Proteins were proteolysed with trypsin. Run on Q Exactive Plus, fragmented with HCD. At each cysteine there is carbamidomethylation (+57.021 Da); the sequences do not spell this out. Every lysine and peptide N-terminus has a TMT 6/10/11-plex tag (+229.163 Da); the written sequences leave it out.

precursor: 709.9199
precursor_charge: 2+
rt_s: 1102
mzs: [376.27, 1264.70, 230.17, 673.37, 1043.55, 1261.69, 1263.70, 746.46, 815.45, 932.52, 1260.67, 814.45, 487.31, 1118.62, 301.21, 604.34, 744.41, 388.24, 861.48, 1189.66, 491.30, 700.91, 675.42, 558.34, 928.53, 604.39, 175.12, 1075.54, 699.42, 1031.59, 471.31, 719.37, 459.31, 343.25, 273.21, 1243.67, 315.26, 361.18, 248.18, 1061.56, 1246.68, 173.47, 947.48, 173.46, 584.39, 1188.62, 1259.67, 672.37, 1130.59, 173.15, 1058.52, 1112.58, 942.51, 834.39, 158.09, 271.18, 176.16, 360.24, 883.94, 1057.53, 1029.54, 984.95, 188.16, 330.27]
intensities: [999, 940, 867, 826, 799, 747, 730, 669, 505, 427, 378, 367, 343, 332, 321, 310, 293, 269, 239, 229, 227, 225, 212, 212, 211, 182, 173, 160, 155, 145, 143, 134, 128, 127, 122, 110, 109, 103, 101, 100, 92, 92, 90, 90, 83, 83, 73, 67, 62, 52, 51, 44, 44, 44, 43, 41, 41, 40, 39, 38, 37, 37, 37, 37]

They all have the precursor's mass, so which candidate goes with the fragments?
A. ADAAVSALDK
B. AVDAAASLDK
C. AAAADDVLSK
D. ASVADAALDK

Choose D, ASVADAALDK. Series b and y, matched ions: 10 for A, 8 for B, 4 for C and 18 for D.

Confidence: very likely
Annotated peaks: 230.17: tag ion, 273.21: a1, 301.21: b1, 360.24: a2, 376.27: y1, 388.24: b2, 459.31: a3, 487.31: b3, 491.30: y2, 558.34: b4, 604.39: y3, 673.37: b5, 675.42: y4, 700.91: parent-H2O(2+), 744.41: b6, 746.46: y5, 815.45: b7, 861.48: y6, 928.53: b8, 932.52: y7, 1031.59: y8, 1043.55: b9, 1118.62: y9